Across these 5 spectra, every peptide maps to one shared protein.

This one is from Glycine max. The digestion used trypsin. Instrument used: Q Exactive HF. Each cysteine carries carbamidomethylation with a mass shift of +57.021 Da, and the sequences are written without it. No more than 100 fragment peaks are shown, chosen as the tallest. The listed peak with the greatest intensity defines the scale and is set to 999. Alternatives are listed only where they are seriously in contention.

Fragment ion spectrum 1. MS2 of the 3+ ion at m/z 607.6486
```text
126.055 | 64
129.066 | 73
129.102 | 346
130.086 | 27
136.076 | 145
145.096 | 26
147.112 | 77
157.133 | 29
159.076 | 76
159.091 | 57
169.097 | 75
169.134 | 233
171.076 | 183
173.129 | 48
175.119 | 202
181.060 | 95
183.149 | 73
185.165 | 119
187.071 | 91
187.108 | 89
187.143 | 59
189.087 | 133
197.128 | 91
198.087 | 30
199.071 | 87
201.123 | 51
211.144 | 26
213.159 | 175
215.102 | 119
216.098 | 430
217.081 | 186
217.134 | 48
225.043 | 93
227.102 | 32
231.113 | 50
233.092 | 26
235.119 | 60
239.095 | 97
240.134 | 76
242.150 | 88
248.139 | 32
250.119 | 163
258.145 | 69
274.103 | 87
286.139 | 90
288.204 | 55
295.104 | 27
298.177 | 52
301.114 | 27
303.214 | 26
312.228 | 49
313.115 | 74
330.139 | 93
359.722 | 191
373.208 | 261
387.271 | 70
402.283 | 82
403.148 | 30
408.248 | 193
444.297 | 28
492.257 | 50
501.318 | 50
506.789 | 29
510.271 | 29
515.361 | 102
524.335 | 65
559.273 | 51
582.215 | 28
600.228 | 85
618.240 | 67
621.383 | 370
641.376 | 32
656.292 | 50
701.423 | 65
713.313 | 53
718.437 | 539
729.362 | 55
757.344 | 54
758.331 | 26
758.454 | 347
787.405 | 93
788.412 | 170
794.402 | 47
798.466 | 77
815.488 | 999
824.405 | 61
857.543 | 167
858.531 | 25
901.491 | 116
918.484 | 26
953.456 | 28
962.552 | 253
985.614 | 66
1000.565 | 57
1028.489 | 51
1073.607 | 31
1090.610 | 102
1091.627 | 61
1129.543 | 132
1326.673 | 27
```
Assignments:
175.119	y1 +R
288.204	y2 +I
387.271	y3 +V
524.335	y4 +H
621.383	y5 +P
718.437	y6 +P
359.722	y6^2+
815.488	y7 +P
408.248	y7^2+
962.552	y8 +F
1090.610	y9 +Q
217.081	b2 +TD
274.103	b3 +G
403.148	b4 +E
618.240	b6 +NT
798.466	y7-NH3
199.071	b2-H2O
600.228	b6-H2O
713.313	b7-H2O
189.087	a2
301.114	int(GEN)
641.376	int(PPPHVI)
Proposed peptide: TDGENTLQFPPPHVIR (prob. 99%)
Likely co-fragmented peptide: SQNYPVTGFQWHPEK, 3+, precursor 606.63. Ions: y1 147.112, b2 216.098, b3 330.139, y3 373.208, y6 824.405, y8 1028.489, y9 1129.543

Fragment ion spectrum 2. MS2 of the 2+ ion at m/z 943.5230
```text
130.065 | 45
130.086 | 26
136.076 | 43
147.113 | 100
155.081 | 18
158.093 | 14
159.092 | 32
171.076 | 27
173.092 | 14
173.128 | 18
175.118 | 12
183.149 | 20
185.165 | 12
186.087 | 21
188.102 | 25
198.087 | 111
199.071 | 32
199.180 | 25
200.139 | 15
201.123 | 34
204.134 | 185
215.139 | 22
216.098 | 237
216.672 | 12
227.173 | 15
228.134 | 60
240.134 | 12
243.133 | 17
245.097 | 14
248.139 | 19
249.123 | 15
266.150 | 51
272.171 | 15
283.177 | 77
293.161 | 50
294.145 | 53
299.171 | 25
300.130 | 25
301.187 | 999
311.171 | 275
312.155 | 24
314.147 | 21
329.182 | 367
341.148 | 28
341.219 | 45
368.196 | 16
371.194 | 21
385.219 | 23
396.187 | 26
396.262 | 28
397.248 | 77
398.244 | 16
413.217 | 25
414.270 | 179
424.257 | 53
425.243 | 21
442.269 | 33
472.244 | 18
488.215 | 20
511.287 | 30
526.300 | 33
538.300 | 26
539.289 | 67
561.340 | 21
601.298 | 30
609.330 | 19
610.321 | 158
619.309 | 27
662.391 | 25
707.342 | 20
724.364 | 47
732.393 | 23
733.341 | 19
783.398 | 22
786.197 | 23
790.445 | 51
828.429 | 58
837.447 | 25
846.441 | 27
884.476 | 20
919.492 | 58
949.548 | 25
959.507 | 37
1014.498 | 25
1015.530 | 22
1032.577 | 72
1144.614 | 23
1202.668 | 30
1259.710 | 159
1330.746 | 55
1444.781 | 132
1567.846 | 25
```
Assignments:
147.113	y1 +K
204.134	y2 +G
301.187	y3 +P
414.270	y4 +L
561.340	y5 +F
662.391	y6 +T
790.445	y7 +Q
919.492	y8 +E
1032.577	y9 +I
1202.668	y11 +GI
1259.710	y12 +G
1330.746	y13 +A
1444.781	y14 +N
216.098	b2 +QS
329.182	b3 +L
442.269	b4 +I
130.086	y1-NH3
283.177	y3-H2O
396.262	y4-H2O
397.248	y4-NH3
198.087	b2-H2O
199.071	b2-NH3
311.171	b3-H2O
312.155	b3-NH3
424.257	b4-H2O
425.243	b4-NH3
538.300	b5-H2O
539.289	b5-NH3
609.330	b6-H2O
610.321	b6-NH3
724.364	b8-NH3
837.447	b9-NH3
949.548	b10-H2O
1567.846	b15-H2O
188.102	a2
155.081	int(PG)
158.093	int(NA-CO)
173.128	int(SL-CO)
186.087	int(NA)
200.139	int(IN-CO)
201.123	int(SL)
215.139	int(IE-CO)
228.134	int(IN)
243.133	int(IE)
249.123	int(TF)
299.171	int(INA)
300.130	int(NAGG)
341.219	int(LIN)
371.194	int(IEQ)
472.244	int(IEQT)
Proposed peptide: QSLINAGGIIEQTFLPGK (prob. 99%)

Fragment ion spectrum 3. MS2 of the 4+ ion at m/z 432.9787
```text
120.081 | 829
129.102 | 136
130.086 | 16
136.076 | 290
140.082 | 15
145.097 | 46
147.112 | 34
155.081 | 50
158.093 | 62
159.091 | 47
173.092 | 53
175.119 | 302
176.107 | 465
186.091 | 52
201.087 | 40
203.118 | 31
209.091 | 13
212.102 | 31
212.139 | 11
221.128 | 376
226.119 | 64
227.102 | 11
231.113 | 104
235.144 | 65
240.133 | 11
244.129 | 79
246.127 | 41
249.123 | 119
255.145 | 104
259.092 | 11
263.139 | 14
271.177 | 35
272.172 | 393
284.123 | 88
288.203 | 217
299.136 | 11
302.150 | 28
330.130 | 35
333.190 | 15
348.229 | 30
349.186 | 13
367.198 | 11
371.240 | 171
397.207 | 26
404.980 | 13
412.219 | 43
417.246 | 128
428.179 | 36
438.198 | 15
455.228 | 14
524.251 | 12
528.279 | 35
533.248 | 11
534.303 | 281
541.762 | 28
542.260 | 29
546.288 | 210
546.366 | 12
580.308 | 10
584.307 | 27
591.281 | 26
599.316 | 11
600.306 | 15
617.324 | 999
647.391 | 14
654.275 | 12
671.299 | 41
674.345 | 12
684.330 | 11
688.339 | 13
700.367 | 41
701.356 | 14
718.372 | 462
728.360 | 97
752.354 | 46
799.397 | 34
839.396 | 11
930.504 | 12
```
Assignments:
175.119	y1 +R
272.172	y2 +P
371.240	y3 +V
534.303	y4 +Y
647.391	y5 +I
930.504	y8 +PGE
244.129	b2 +KD
455.228	b4 +PN
542.260	b5 +S
671.299	b6 +E
799.397	b7 +K
541.762	b10^2+ +PGE
158.093	y1-NH3
255.145	y2-NH3
226.119	b2-H2O
227.102	b2-NH3
438.198	b4-NH3
524.251	b5-H2O
654.275	b6-NH3
533.248	b10-NH3^2+
284.123	int(PGE)
299.136	int(PNS)
397.207	int(PGEI)
412.219	int(EKPG)
428.179	int(PNSE)
136.076	Imm-Y
Proposed peptide: KDPNSEKPGEIYVPR (prob. 99%)

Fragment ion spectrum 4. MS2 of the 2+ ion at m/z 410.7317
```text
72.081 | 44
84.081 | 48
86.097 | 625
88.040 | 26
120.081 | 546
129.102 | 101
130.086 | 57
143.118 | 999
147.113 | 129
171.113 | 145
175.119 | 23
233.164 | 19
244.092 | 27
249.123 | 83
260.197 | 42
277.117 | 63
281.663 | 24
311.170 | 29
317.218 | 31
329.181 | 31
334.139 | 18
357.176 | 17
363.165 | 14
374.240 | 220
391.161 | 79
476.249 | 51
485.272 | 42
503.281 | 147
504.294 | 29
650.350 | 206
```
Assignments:
147.113	y1 +K
260.197	y2 +I
317.218	y3 +G
374.240	y4 +G
503.281	y5 +E
650.350	y6 +F
171.113	b2 +GL
129.102	y1-H2O
130.086	y1-NH3
485.272	y5-H2O
143.118	a2
244.092	int(EGG)
249.123	int(FE-CO)
277.117	int(FE)
334.139	int(FEG)
357.176	int(EGGI)
391.161	int(FEGG)
84.081	Imm-K-NH3
86.097	Imm-L/I
120.081	Imm-F
Proposed peptide: GLFEGGIK (prob. 99%)

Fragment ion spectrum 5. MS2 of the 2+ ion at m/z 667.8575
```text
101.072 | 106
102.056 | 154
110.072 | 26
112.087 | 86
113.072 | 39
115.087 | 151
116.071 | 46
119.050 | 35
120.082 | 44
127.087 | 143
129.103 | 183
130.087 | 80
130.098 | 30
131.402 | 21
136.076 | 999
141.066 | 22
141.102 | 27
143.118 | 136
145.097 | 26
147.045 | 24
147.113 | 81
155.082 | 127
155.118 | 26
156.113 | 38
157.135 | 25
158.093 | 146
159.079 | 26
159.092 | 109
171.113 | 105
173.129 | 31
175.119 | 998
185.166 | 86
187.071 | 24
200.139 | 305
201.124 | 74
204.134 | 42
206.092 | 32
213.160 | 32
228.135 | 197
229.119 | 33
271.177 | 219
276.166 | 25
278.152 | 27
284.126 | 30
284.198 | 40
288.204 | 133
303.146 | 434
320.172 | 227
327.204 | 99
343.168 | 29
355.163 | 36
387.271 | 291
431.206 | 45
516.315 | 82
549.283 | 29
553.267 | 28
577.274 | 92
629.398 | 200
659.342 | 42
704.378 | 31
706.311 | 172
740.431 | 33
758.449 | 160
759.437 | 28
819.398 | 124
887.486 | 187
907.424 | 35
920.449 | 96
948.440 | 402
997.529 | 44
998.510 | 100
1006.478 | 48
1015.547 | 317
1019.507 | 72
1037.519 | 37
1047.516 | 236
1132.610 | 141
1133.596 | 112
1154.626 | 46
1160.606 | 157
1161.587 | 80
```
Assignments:
175.119	y1 +R
288.204	y2 +L
387.271	y3 +V
516.315	y4 +E
629.398	y5 +L
758.449	y6 +E
887.486	y7 +E
1015.547	y8 +Q
320.172	b2 +YR
577.274	b4 +QE
706.311	b5 +E
819.398	b6 +L
948.440	b7 +E
1047.516	b8 +V
1160.606	b9 +L
158.093	y1-NH3
271.177	y2-NH3
740.431	y6-H2O
997.529	y8-H2O
998.510	y8-NH3
1154.626	y9-NH3
303.146	b2-NH3
431.206	b3-NH3
549.283	a4
920.449	a7
1132.610	a9
659.342	prec-NH3^2+
185.166	int(VL-CO)
201.124	int(EV-CO)
213.160	int(VL)
229.119	int(EV)
101.072	Imm-Q
102.056	Imm-E
112.087	Imm-R-NH3
136.076	Imm-Y
Proposed peptide: YRQEELEVLR (prob. 99%)

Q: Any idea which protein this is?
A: Lipoxygenase (VLXC, A0A0R0IYE6).

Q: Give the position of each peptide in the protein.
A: YRQEELEVLR (189-198), KDPNSEKPGEIYVPR (253-267), GLFEGGIK (317-324), TDGENTLQFPPPHVIR (345-360), QSLINAGGIIEQTFLPGK (565-582).

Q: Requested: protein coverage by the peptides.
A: The sequence coverage is 67 of 859 residues, equal to 8%.